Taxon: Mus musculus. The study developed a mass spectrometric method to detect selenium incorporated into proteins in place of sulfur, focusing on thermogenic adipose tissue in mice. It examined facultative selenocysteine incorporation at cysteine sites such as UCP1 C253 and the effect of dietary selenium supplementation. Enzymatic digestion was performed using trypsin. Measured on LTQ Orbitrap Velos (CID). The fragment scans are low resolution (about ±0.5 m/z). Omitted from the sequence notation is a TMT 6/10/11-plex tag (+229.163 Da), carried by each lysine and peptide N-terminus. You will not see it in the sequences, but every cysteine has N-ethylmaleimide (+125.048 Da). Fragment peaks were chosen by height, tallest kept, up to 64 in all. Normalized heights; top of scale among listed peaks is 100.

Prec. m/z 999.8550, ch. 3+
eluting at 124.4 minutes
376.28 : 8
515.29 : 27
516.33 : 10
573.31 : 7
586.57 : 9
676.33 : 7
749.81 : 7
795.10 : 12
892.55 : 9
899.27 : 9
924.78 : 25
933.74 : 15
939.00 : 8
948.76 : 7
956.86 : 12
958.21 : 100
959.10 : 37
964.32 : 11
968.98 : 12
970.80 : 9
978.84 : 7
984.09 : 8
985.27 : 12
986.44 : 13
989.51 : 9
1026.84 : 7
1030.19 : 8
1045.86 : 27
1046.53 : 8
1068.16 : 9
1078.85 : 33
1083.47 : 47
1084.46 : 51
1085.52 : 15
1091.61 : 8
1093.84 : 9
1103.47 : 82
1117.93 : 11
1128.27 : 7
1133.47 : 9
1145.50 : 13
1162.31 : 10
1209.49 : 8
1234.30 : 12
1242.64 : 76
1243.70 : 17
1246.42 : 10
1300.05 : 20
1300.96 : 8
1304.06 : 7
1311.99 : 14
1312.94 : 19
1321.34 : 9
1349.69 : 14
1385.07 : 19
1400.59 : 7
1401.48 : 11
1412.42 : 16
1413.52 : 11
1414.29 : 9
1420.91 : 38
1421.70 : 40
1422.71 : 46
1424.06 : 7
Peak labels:
376.28 → y1 +K
676.33 → y3 +WN
1083.47 → y6 +YLM
968.98 → y14++
1128.27 → y17++ +FTA
1300.05 → y19++ +DC
515.29 → b3 +AVD
1133.47 → b8
795.10 → b12++
958.21 → b15++ +PND
1311.99 → b20++
516.33 → b3 iso1
Best match: AVDCFTAALSVRPNDYLMWNK - 98%
Modifications: only the fixed ones; Precursor mass error: +4.6 ppm; Explained intensity: 23%; Cleavages seen: 9 of 20; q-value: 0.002; Stretches of unproven order: A1-V2, F5-A7, L9-R12, P13-D15, Y16-M18, W19-N20